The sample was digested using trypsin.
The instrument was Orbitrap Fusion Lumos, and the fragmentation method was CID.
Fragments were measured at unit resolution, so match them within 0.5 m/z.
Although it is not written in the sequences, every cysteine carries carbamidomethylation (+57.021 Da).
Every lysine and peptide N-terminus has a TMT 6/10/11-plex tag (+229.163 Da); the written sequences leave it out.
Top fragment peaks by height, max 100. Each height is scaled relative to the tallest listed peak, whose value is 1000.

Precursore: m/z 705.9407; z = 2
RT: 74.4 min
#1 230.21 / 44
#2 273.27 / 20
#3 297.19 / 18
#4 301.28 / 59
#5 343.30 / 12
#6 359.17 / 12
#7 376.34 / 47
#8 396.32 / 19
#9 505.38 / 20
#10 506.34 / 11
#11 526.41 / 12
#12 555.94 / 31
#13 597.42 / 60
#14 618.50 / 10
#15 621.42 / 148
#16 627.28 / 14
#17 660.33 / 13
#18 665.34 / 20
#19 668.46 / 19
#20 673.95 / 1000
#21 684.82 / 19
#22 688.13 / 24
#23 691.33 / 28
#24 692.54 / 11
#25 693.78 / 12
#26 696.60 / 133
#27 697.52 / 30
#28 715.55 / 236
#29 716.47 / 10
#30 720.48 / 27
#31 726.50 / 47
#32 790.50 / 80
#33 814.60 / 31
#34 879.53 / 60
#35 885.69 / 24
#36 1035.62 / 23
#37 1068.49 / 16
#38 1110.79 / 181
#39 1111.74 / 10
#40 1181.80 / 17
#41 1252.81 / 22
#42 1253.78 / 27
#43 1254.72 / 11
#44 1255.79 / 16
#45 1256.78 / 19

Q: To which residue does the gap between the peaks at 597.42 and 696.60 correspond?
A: The gap comes to 99.18. The residue that fits is valine (V), residue mass 99.07.

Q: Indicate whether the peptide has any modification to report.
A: No, none.

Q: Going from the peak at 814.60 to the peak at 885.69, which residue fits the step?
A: The spacing comes out at 71.09. That corresponds to alanine (A), residue mass 71.04.

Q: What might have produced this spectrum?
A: APQAVPLEK (99%)

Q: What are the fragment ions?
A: 376.34: y(1), 505.38: y(2), 618.50: y(3), 715.55: y(4), 814.60: y(5), 885.69: y(6), 1110.79: y(8), 555.94: y(8)(2+), 301.28: b(1), 526.41: b(3), 597.42: b(4), 696.60: b(5), 1035.62: b(8), 273.27: a(1), 716.47: y(4) M+1, 1111.74: y(8) M+1

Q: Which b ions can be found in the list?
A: b1, b3, b4, b5 and b8.

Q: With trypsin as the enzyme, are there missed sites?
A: None were missed.

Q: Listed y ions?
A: y1, y2, y3, y4, y5, y6 and y8.

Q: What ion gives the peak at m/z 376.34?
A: The ion observed at m/z 376.34 is y(1). It represents the last residue (K), charge 1+.